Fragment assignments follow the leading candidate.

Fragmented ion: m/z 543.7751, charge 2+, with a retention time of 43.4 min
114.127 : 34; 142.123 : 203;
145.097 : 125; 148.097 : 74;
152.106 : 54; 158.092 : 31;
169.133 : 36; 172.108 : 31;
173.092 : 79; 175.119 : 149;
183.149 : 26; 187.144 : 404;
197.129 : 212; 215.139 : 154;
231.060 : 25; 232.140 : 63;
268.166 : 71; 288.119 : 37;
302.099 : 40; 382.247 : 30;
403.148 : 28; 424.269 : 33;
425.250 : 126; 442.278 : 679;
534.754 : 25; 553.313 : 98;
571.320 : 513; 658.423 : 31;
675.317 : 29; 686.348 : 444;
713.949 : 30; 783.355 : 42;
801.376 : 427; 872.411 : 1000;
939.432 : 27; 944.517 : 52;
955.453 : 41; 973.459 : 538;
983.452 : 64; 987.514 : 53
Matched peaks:
175.119,y1
232.140,y2
442.278,y4
571.320,y5
686.348,y6
801.376,y7
872.411,y8
973.459,y9
215.139,b2
158.092,y1-NH3
424.269,y4-H2O
425.250,y4-NH3
553.313,y5-H2O
955.453,y9-H2O
197.129,b2-H2O
268.166,b3-H2O
187.144,a2
145.097,int TA-CO
173.092,int TA
231.060,int DD
288.119,int TAD
302.099,int ADD
403.148,int TADD
Peptide candidates:
1. ITADDEPLGR 0.99
Matched intensity: 86%
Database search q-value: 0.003
Source protein: Peptidyl-prolyl cis-trans isomerase A (Ppia, P17742)
Protein positions: 10-19
Organism: Mus musculus

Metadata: Organism: Mus musculus. Experimental condition: strain: C57BL/6; material: primary cortical neurons (embryonic, 7 days in vitro); medium: neurobasal medium with B27; extract: N-terminal peptide enrichment (TAILS); fraction: fraction 1. Proteins were cut into peptides with trypsin. Acquisition details: instrument LTQ Orbitrap, fragmentation HCD.